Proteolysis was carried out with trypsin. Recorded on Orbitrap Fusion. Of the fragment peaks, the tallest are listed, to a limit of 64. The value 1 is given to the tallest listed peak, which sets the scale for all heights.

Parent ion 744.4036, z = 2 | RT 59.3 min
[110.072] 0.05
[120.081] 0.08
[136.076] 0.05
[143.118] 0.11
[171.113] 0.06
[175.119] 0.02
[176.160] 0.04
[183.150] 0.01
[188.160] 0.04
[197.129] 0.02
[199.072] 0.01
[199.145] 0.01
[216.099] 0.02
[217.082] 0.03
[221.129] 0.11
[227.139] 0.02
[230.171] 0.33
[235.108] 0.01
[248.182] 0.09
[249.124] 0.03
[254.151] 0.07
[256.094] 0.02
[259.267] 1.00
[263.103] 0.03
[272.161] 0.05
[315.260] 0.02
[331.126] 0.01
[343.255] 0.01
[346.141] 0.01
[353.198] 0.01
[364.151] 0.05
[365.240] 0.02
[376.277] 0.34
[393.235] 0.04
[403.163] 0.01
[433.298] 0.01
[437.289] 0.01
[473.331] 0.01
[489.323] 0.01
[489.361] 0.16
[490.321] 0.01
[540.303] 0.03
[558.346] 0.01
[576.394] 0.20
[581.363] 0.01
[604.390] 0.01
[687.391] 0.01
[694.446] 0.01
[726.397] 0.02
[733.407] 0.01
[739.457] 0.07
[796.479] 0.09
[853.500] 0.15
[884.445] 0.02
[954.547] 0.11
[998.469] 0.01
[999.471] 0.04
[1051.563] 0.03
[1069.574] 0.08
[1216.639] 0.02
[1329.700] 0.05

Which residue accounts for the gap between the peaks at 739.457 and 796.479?
The gap comes to 57.022. The residue that fits is glycine (G), residue mass 57.021.

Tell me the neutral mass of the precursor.
1486.793 Da, the result of (m/z minus 1.00728) times 2.

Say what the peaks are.
376.277 y1 +K[TMT6plex] | 489.361 y2 +I | 576.394 y3 +S | 739.457 y4 +Y | 796.479 y5 +G | 853.500 y6 +G | 954.547 y7 +T | 1069.574 y8 +D | 1216.639 y9 +F | 171.113 b2 +GI | 272.161 b3 +T | 1051.563 y8-18 | 254.151 b3-18 | 143.118 a2 | 199.072 internal DT-18 | 216.099 internal TGG | 217.082 internal DT | 221.129 internal TF-28 | 235.108 internal FD-28 | 249.124 internal TF | 263.103 internal FD | 331.126 internal DTGG | 346.141 internal TFD-18 | 364.151 internal TFD | 120.081 imm F | 136.076 imm Y | 230.171 tag ion

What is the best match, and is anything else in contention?
GITFDTGGYSIK[TMT6plex]
Confidence: 0.99
Alternative assignments: -

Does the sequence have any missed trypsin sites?
None present.

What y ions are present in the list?
y1, y2, y3, y4, y5, y6, y7, y8 and y9.

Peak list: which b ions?
b2 and b3.